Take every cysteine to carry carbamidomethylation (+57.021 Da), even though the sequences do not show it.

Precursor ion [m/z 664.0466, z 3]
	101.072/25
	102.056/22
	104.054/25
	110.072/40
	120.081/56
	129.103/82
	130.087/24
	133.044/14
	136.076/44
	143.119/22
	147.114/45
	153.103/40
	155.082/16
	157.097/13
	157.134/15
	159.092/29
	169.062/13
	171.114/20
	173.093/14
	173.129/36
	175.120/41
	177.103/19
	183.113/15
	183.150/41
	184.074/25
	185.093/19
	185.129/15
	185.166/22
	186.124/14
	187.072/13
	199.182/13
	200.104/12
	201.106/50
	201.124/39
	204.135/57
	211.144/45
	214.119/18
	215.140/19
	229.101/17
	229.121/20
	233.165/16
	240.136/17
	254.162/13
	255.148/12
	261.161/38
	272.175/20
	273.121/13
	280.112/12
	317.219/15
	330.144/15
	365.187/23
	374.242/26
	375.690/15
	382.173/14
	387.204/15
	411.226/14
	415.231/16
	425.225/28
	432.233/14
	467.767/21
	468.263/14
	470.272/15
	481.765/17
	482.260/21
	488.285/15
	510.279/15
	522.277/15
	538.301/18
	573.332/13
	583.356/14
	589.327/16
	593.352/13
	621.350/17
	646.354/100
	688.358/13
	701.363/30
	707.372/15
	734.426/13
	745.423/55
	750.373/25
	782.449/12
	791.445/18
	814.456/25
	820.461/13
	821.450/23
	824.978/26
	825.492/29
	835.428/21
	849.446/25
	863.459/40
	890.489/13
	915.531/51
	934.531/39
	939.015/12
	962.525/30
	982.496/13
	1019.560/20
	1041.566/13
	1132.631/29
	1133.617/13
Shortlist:
#1 LPMPRPGNVLGLVGTNGIGK - 0.99
Modified residues: none | Monoisotopic mass: 1989.1194 Da | Order not shown by the fragments: P4-N8
Labelled peaks:
imm. M 104.054
y1-H2O 129.103
y1-NH3 130.087
y1 147.114
a2 183.150
y2-H2O 186.124
y2 204.135
b2 211.144
GTN internal 273.121
y3 317.219
GTNG internal 330.144
y4 374.242
RPGN internal 425.225
b8++ 432.233
b9++ 481.765
y5 488.285
PRPGN internal 522.277
b10++ 538.301
y6 589.327
PRPGNV internal 621.350
y7 646.354
y8 745.423
y17++ 824.978
b8 863.459
y18++ 890.489
y10 915.531
a9 934.531
y19++ 939.015
b9 962.525
b11 1132.631

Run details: The biological source of the sample is Neurospora crassa. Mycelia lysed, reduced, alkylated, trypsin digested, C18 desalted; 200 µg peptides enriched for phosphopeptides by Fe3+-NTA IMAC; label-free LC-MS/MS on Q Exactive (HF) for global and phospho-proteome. Sample conditions: strain: FGSC 2489; genotype: wild type; medium: Vogel's salts, pre-grown on 2% sucrose; treatment: cellobiose; dose: 0.5%; time: 2 minute. Digestion of the proteins employed trypsin.